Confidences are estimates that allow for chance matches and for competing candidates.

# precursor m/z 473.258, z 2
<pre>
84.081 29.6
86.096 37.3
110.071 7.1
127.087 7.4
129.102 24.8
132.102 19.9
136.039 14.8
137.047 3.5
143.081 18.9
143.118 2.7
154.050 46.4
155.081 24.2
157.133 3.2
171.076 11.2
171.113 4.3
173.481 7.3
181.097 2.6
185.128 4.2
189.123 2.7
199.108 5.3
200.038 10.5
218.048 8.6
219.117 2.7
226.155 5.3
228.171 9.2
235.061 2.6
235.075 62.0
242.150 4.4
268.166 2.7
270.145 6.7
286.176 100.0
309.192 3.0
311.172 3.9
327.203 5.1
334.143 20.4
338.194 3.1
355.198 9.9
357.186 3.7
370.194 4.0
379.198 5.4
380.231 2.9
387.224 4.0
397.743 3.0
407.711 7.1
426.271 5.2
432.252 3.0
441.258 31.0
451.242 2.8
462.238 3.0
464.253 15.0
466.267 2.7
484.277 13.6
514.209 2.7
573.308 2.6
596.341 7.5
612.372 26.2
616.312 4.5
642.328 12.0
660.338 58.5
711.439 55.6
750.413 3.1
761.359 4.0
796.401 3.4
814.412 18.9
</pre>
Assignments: y1 = 132.102 | y2 = 189.123 | y3 = 286.176 | y4 = 387.224 | y5 = 484.277 | y6 = 612.372 | y7 = 711.439 | b2 = 235.075 | b3 = 334.143 | b4 = 462.238 | b6 = 660.338 | b7(2+) = 379.198 | b8 = 814.412 | b8(2+) = 407.711 | y2-H2O = 171.113 | y3-H2O = 268.166 | y5-H2O = 466.267 | b2-CH4SO = 171.076 | b3-CH4SO = 270.145 | b6-CH4SO = 596.341 | b6-H2O = 642.328 | b7-H2O(2+) = 370.194 | b8-CH4SO = 750.413 | b8-H2O = 796.401 | prec-CH4SO(2+) = 441.258 | prec-H2O(2+) = 464.253 | PG-CO internal = 127.087 | PG internal = 155.081 | PT-H2O internal = 181.097 | PT internal = 199.108 | KP internal = 226.155 | VK internal = 228.171 | KPT-H2O internal = 309.192 | KPT internal = 327.203 | VKPT internal = 426.271 | imm K-NH3 = 84.081 | imm L/I = 86.096
Rank 1: SM[Oxidation]VKPTPGL
Match probability: 99%
Modified residues: oxidation on M2
Theoretical neutral mass: 944.5001 Da
Matched intensity: 75%
From protein: Borealin (CDCA8, Q53HL2)
Organism: Homo sapiens
Measured neutral mass: 944.501 Da
Order taken from the database: S1-M2

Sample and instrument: Sample from Homo sapiens. The sample: run type: fraction series; strain: SK-N-MC expressing HLA-A*02:01; material: cells; health: Ewing sarcoma; treatment: interferon gamma; dose: 100 IU/mL; time: 24 h; extract: HLA class I peptides (bb7.2 immunoprecipitation); fraction: 5. The analysis was done without digesting the sample with a protease. The spectra come from Orbitrap Fusion, and fragmentation was by HCD.